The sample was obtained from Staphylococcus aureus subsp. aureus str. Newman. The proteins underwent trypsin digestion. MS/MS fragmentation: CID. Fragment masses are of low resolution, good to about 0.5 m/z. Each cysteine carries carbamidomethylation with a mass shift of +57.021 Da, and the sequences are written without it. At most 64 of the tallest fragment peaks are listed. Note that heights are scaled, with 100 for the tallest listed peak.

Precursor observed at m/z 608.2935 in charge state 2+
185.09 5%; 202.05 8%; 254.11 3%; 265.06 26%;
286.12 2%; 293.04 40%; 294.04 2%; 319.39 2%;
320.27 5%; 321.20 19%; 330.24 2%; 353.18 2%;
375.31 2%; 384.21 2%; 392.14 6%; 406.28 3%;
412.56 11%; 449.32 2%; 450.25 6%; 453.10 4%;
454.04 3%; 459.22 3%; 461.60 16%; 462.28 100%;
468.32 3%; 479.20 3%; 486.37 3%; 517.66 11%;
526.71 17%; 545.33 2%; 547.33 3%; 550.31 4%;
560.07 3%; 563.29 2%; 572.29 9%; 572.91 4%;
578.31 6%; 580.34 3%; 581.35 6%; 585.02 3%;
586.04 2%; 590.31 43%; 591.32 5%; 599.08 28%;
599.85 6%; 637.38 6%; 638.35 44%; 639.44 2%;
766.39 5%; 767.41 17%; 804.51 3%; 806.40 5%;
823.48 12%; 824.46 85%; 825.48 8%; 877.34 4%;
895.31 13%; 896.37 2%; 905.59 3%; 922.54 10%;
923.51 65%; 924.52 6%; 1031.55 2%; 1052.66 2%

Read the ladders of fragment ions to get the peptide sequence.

Taking the precursor at m/z 608.2935 with its charge of 2+, we get a neutral mass of 1214.572 Da.

y series | from C-terminus | start H2O + H+ (19.018):
y 185.09: +166.07 = a gap that this step does not resolve
y 321.20: +136.11 = a gap that this step does not resolve
y 450.25: +129.05 = E
y 581.35: +131.10 = M
y 638.35: +57.00 = G
y 767.41: +129.06 = E
y 824.46: +57.05 = G
y 923.51: +99.05 = V
From the last y ion to the whole peptide (MH+): 292.07 = possibly E + Y

b ladder, starting at 1.007 for a proton, read from the N-terminus:
b2 293.04: +292.03 = possibly E + Y
b3 392.14: +99.10 = V
b4 449.32: +57.18 = G
b5 578.31: +128.99 = E
b7 766.39: +188.08 = possibly G + M, or S + T
b8 895.31: +128.92 = E
b 1031.55: +136.24 = a gap that this step does not resolve
From the last b ion up to MH+ less water: 166.02 = a gap that this step does not resolve

Combined: <292.03>VGEGME<136.24><166.07>. These steps give only the mass of each gap.

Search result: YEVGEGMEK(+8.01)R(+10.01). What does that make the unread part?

292.03 = YE (calculated 292.106)
136.24 = K(+8.01) (calculated 136.109)
166.07 = R(+10.01) (calculated 166.109)
Peptide mass: 1214.572 Da (calculated).

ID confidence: 99%
Matched peaks: 185.09 = y1 | 265.06 = a2 | 293.04 = b2 | 321.20 = y2 | 392.14 = b3 | 412.56 = y7^2 | 449.32 = b4 | 450.25 = y3 | 462.28 = y8^2 | 517.66 = y9-H2O^2 | 526.71 = y9^2 | 563.29 = y4-H2O | 578.31 = b5 | 581.35 = y4 | 599.08 = p-H2O^2 | 638.35 = y5 | 639.44 = y5 M+1 | 766.39 = b7 | 767.41 = y6 | 806.40 = y7-H2O | 824.46 = y7 | 825.48 = y7 M+1 | 877.34 = b8-H2O | 895.31 = b8 | 896.37 = b8 M+1 | 923.51 = y8 | 924.52 = y8 M+1 | 1031.55 = b9